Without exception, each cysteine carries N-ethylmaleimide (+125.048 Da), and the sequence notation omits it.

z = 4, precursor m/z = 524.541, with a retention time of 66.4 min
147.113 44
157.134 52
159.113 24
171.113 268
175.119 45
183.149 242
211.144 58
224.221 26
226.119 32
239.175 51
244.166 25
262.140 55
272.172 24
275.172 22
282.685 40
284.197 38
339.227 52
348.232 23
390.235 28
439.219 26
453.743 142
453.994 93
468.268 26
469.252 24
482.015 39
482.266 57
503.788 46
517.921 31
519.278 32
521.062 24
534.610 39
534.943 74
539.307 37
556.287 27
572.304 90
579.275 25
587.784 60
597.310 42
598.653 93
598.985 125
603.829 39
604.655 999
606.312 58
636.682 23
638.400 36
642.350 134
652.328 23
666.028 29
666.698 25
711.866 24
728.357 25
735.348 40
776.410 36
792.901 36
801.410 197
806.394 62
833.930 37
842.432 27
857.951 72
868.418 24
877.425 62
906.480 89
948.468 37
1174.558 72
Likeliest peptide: VAIPIGNKKPEAAAESEKDK
Reliability: near certain
Mods: none
Cleavages seen: 15 of 19
Neutral mass: 2094.135 Da
Order not shown by the fragments: G6-K9, P10-E11
Assigned peaks:
y17+++	604.66
b2	171.11
int IP-CO	183.15
y15++	801.41
y17++++	453.74
y18+++	642.35
y17++++ isotope	453.99
y16+++	572.30
y17++	906.48
y15+++ isotope	534.94
y16++	857.95
y11	1174.56
y8	877.43
y7	806.39
y11++	587.78
int IP	211.14
y5	606.31
y18++++ isotope	482.27
y2	262.14
y1	147.11
y6	735.35
y18++++	482.02
y15+++	534.61
b3	284.20
y9	948.47
int PIGNKK	638.40
y15-NH3++	792.90
y4	519.28
y19+++	666.03
y3	390.24
y8++	439.22
y11-NH3++	579.28

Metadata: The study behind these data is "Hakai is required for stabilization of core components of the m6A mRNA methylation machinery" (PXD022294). Organism: Drosophila melanogaster. The sample: strain: S2R+; material: cells; genotype: control knockdown (lacZ dsRNA). The proteins were cleaved with trypsin. Mass spectrometer Q Exactive Plus, fragmentation HCD.